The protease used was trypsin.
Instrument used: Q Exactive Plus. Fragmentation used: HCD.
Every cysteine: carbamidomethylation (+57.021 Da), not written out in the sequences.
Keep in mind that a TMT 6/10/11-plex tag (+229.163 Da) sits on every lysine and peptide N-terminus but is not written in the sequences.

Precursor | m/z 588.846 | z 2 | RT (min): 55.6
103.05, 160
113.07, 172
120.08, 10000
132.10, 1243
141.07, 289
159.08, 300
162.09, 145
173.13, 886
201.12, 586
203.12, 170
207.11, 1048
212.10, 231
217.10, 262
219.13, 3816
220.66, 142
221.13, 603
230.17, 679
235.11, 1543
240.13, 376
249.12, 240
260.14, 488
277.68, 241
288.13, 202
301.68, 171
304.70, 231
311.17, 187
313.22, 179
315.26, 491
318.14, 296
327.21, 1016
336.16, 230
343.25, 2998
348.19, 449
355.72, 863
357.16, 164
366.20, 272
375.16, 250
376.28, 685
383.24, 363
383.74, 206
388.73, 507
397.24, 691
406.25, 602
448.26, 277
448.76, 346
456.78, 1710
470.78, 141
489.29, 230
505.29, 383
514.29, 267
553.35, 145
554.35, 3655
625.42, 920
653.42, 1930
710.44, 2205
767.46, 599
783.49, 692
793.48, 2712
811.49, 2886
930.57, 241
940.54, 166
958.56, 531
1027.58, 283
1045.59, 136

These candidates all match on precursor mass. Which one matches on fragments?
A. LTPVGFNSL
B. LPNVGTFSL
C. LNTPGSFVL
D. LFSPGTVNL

Answer: B
Counting the matched b and y ions gives 5 for A, 10 for B, 3 for C and 3 for D.

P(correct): 0.99
Assignments:
120.08  Imm-F
132.10  y1
141.07  internal GT-H2O
159.08  internal GT
201.12  y2-H2O
207.11  internal FS-CO
212.10  internal PN
217.10  internal FS-H2O
219.13  y2
221.13  internal TF-CO
230.17  cleaved tag
235.11  internal FS
249.12  internal TF
311.17  internal PNV
315.26  a1
318.14  internal TFS-H2O
336.16  internal TFS
343.25  b1
348.19  y3-H2O
366.20  y3
554.35  b3
625.42  a4
653.42  b4
710.44  b5
783.49  a6
793.48  b6-H2O
811.49  b6
930.57  a7
940.54  b7-H2O
958.56  b7
1027.58  b8-H2O
1045.59  b8